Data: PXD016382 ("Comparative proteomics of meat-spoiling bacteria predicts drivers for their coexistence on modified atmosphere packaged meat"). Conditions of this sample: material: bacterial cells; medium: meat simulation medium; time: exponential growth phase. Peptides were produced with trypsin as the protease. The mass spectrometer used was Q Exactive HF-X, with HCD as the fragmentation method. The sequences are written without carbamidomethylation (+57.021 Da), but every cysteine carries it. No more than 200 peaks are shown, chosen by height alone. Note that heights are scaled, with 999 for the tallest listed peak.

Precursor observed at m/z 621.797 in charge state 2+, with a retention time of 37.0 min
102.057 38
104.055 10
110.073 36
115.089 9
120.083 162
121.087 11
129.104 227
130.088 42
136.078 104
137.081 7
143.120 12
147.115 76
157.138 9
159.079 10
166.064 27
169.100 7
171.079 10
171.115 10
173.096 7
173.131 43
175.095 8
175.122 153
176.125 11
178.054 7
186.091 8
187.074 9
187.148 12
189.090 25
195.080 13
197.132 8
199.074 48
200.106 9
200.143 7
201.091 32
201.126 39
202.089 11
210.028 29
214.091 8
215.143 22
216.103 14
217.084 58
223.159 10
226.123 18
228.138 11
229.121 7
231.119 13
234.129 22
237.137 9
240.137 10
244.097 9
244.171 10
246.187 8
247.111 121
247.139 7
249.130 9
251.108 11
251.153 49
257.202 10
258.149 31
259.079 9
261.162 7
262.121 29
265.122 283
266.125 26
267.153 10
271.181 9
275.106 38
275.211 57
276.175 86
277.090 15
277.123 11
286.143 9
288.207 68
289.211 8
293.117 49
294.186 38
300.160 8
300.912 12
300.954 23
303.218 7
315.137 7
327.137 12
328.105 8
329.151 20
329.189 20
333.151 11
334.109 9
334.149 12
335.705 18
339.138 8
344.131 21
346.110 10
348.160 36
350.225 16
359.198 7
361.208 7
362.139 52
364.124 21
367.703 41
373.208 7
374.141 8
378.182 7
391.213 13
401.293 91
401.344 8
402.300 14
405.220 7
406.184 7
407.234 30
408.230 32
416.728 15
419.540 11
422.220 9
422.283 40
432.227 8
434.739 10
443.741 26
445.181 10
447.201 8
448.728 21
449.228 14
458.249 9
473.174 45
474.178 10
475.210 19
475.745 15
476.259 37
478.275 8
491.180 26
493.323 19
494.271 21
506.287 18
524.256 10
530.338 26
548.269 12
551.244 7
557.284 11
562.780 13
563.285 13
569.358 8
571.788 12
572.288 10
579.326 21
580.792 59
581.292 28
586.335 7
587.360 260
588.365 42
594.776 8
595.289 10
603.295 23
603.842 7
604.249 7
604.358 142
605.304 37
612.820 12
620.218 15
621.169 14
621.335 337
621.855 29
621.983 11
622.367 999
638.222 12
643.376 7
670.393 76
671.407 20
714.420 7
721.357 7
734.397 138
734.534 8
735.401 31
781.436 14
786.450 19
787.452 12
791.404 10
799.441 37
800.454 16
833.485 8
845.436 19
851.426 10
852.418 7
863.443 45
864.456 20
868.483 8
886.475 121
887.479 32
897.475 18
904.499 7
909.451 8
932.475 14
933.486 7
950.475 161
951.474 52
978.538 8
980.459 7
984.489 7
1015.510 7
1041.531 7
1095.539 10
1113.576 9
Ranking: {"EYSEM(ox)GELIR": "99%"}
Modified residues: oxidation on M5 | Calculated monoisotopic mass: 1241.5598 Da | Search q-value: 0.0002 | Protein match: Heat-inducible transcription repressor HrcA (hrcA, A0A1D2JWR9) | Taxon: Brochothrix thermosphacta
Peak assignments: a1+ 102.057, imm M 104.055, imm Y 136.078, imm Y 13C 137.081, y1+ 175.122, y1+ 13C 176.125, a2+ 265.122, a2+ 13C 266.125, y2-NH3+ 271.181, b2-H2O+ 275.106, y2+ 288.207, y2+ 13C 289.211, b2+ 293.117, y5++ 294.186, int. GEL 300.160, int. EM(ox)G 334.109, y6-CH4SO++ 335.705, int. SEM(ox)-H2O 346.110, b3-H2O+ 362.139, int. SEM(ox) 364.124, y6++ 367.703, y3+ 401.293, y3+ 13C 402.300, y7++ 432.227, y8-CH4SO++ 443.741, int. M(ox)GEL 447.201, y8++ 475.745, b4-H2O+ 491.180, y4+ 530.338, y9-H2O++ 548.269, y5+ 587.360, y5+ 13C 588.365, b5-H2O+ 638.222, y6+ 734.397, y6+ 13C 735.401, y7-CH4SO+ 799.441, y7-H2O+ 845.436, y7+ 863.443, y8-CH4SO+ 886.475, y8-CH4SO+ 13C 887.479, y8+ 950.475, y8+ 13C 951.474, y9-H2O+ 1095.539